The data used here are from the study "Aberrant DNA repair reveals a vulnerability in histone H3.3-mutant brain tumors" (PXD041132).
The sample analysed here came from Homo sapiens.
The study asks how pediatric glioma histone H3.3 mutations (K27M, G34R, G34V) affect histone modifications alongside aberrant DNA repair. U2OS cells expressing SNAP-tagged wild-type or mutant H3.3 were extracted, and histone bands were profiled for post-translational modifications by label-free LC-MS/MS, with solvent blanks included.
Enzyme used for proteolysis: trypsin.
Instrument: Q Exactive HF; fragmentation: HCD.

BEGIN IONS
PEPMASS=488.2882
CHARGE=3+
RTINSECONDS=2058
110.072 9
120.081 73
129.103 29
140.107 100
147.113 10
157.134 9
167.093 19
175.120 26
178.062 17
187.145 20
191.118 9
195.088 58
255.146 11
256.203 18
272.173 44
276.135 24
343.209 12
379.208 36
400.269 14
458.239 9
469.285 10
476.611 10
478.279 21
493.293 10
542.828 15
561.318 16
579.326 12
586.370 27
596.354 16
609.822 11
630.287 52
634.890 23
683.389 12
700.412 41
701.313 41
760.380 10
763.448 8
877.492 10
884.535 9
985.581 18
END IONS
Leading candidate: GHK[+56.0262]VTK[+56.0262]NVSKPR (highly likely, 90%)
PTMs: propionylation on K3 and propionylation on K6
Calculated mass: 1461.8416 Da
Cleavages seen: 9 of 11
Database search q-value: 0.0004
Taxon: Homo sapiens
Neutral mass: 1461.843 Da
Fragment ions:
195.088: b_2
272.173: y_2
700.412: y_6
379.208: b_3
586.370: y_5
175.120: y_1
634.890: y_10²⁺
478.279: b_4
167.093: a_2
985.581: y_8
561.318: b_5-H2O
542.828: y_9²⁺
400.269: y_3
683.389: y_6-NH3
579.326: b_5
255.146: y_2-NH3
877.492: b_7
493.293: y_8²⁺
469.285: y_4-H2O
884.535: y_7
110.072: Imm-H
763.448: b_6